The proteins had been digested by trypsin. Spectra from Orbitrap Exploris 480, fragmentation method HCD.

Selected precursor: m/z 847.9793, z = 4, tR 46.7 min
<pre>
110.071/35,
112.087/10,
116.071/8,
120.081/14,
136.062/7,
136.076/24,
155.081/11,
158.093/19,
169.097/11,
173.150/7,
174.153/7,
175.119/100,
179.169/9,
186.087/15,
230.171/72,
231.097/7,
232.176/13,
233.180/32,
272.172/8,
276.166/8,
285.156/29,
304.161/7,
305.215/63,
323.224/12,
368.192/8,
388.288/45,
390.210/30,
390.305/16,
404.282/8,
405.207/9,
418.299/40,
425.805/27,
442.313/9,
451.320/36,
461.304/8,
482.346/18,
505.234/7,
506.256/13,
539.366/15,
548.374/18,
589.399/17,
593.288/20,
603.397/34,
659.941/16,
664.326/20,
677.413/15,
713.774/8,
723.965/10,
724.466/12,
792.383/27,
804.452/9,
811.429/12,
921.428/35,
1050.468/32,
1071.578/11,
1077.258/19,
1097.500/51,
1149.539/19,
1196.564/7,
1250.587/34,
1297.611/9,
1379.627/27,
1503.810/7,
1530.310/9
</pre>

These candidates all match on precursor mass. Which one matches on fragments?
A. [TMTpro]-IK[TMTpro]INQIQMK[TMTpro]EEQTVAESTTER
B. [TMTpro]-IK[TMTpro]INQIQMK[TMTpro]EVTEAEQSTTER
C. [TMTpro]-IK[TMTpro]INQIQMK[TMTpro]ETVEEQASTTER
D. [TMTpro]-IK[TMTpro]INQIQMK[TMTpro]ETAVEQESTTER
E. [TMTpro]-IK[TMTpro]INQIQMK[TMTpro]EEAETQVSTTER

Answer: C
Matched fragment ions of the b and y series: 15 for A, 17 for B, 20 for C, 16 for D and 15 for E.

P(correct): 0.99
Ion assignments: 175.119 -> y1, 304.161 -> y2, 405.207 -> y3, 506.256 -> y4, 593.288 -> y5, 664.326 -> y6, 792.383 -> y7, 921.428 -> y8, 1050.468 -> y9, 1149.539 -> y10, 1250.587 -> y11, 1379.627 -> y12, 418.299 -> b1, 425.805 -> b2++, 482.346 -> b3++, 539.366 -> b4++, 603.397 -> b5++, 659.941 -> b6++, 723.965 -> b7++, 713.774 -> b10+++, 158.093 -> y1-NH3, 390.305 -> a1, 231.097 -> internal ET, 112.087 -> imm(R-NH3), 305.215 -> cleaved tag, 724.466 -> b7++ isotope